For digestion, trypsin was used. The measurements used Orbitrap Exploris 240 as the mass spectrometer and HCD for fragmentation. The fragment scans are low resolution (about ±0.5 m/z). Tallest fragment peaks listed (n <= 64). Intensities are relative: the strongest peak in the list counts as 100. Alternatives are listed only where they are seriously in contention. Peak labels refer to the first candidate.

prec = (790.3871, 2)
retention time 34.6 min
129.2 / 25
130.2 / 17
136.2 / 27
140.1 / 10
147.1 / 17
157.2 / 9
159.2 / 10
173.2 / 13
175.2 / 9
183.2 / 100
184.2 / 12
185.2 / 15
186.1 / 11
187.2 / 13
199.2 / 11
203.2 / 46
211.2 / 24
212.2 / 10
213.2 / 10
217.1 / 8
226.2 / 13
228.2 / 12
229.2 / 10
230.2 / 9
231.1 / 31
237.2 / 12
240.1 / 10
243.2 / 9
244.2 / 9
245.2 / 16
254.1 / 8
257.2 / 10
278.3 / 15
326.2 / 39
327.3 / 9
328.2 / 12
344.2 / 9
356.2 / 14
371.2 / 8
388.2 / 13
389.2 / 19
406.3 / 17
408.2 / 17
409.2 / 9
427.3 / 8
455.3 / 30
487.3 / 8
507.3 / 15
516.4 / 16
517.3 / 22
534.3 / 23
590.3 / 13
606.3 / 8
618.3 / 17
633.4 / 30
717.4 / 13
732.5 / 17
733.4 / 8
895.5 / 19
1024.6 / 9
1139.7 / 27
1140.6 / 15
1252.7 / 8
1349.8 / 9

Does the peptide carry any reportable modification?
None.

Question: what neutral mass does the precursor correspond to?
With 1.00728 as the proton mass, (m/z − 1.00728) × 2 = 1578.760 Da.

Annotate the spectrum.
- 203.2: a2
- 231.1: b2
- 633.4: y5
- 136.2: Y immonium
- 1139.7: y9
- 129.2: y1-18
- 534.3: y4
- 517.3: y4-17
- 389.2: y3-17
- 895.5: y7
- 732.5: y6
- 406.3: y3
- 147.1: y1
- 516.4: y4-18
- 1140.6: y9 iso1
- 278.3: y2
- 388.2: y3-18
- 328.2: b3
- 1349.8: y11
- 1024.6: y8
- 1252.7: y10
- 733.4: y6 iso1

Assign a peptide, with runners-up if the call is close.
{"TEPIDEYVVQQMK": "almost certain"}